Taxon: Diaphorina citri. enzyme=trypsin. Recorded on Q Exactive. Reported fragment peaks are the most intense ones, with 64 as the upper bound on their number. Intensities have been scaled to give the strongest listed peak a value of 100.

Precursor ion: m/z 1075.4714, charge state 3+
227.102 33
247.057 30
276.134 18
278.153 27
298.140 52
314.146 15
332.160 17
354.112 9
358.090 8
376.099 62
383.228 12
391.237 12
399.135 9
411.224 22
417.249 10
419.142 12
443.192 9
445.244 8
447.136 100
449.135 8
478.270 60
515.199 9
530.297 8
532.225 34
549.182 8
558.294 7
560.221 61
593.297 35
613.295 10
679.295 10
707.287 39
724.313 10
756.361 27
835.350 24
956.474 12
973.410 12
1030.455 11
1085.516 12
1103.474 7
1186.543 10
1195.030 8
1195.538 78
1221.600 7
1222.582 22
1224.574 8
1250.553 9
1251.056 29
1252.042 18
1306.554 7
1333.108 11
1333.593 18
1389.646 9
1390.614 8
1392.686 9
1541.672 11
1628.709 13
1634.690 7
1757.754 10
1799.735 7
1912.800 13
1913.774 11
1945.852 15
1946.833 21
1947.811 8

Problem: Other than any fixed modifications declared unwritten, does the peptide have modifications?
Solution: Yes, as follows: methylthio (MMTS) blocking on C1, methylthio (MMTS) blocking on C16 and deamidation on N24.

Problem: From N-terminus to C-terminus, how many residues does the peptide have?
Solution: Residues: 28.

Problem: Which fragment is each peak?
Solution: {"278.153": "y2 +MK", "391.237": "y3 +I", "478.270": "y4 +S", "593.297": "y5 +N[Deamidated]", "756.361": "y6 +Y", "956.474": "y8 +TV", "1085.516": "y9 +E", "1222.582": "y10 +H", "1392.686": "y12 +GI", "1541.672": "y13 +C[Methylthio]", "1628.709": "y14 +S", "1757.754": "y15 +E", "973.410": "y17(2+) +GM", "1195.538": "y21(2+)", "1333.108": "y23(2+) +FQ", "1389.646": "y24(2+) +L", "247.057": "b2 +C[Methylthio]P", "376.099": "b3 +E", "447.136": "b4 +A", "560.221": "b5 +L", "707.287": "b6 +F", "835.350": "b7 +Q", "1250.553": "y22-H2O(2+)", "1251.056": "y22-NH3(2+)", "358.090": "b3-H2O", "419.142": "a4", "532.225": "a5", "679.295": "a6", "227.102": "int PE", "276.134": "int FQ", "298.140": "int PEA", "332.160": "int PSF", "411.224": "int PEAL", "445.244": "int PSFL", "558.294": "int PEALF"}

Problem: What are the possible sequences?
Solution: C[Methylthio]PEALFQPSFLGMESC[Methylthio]GIHETVYN[Deamidated]SIMK
Chance of being right: 99%

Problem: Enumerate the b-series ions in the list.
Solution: b2, b3, b4, b5, b6 and b7.

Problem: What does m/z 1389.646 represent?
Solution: Ion y24(2+) is the peak at m/z 1389.646: the last 24 residues (LFQPSFLGMESCGIHETVYNSIMK), charge 2+.